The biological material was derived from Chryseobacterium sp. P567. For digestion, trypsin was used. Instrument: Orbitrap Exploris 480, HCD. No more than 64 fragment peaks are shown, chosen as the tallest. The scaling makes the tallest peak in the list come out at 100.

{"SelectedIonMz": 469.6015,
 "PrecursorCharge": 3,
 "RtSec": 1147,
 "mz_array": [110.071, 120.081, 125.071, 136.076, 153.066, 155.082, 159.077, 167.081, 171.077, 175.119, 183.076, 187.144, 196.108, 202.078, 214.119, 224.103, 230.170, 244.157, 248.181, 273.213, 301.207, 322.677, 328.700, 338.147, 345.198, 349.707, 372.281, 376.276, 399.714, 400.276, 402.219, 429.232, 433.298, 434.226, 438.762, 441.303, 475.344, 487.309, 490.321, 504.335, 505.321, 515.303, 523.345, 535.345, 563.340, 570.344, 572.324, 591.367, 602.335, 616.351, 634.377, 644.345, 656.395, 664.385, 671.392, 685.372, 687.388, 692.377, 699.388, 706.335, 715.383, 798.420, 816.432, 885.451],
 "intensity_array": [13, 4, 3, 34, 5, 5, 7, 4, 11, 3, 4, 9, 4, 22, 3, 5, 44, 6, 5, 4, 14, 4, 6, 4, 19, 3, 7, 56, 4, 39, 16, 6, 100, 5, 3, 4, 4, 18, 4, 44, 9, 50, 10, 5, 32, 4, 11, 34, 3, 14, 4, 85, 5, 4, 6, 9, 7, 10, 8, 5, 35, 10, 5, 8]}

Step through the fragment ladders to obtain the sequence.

Precursor m/z 469.6015 at 3+ works out to 1405.783 Da neutral mass.

y series, reading in from the C-terminus, initial value water plus a proton (19.018):
y1 376.276: +357.258 = K(+229.16)
y2 433.298: +57.022 = G
y3 504.335: +71.037 = A
y4 591.367: +87.032 = S
Whole peptide (MH+) minus the last y ion: 815.42 = a gap of unknown composition

b series, read from the N-terminus, beginning at a proton (1.007):
b1 345.198: +344.191 = maybe D, after taking off the terminal +229.16
b2 402.219: +57.021 = G
b3 515.303: +113.084 = L/I
b4 644.345: +129.042 = E
b5 715.383: +71.038 = A
b6 816.432: +101.049 = T

Partial sequence: [gap 344.191]GLEATSAGK[+229.1629]. I and L are not distinguished.

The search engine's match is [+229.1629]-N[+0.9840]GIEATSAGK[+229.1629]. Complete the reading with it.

[+229.1629]-N[+0.9840] accounts for the 344.191 gap (calc. 344.190).
Whole peptide: calculated 1405.782 Da, measured 1405.783.

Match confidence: 0.99
Fragment ions:
| m/z | ion |
|---|---|
| 159.077 | internal SA |
| 230.170 | tag ion |
| 244.157 | y3-NH3 2+ |
| 345.198 | b1 |
| 376.276 | y1 |
| 402.219 | b2 |
| 433.298 | y2 |
| 487.309 | a3 |
| 504.335 | y3 |
| 515.303 | b3 |
| 591.367 | y4 |
| 616.351 | a4 |
| 644.345 | b4 |
| 687.388 | a5 |
| 715.383 | b5 |
| 798.420 | b6-H2O |
| 816.432 | b6 |
| 885.451 | b7-H2O |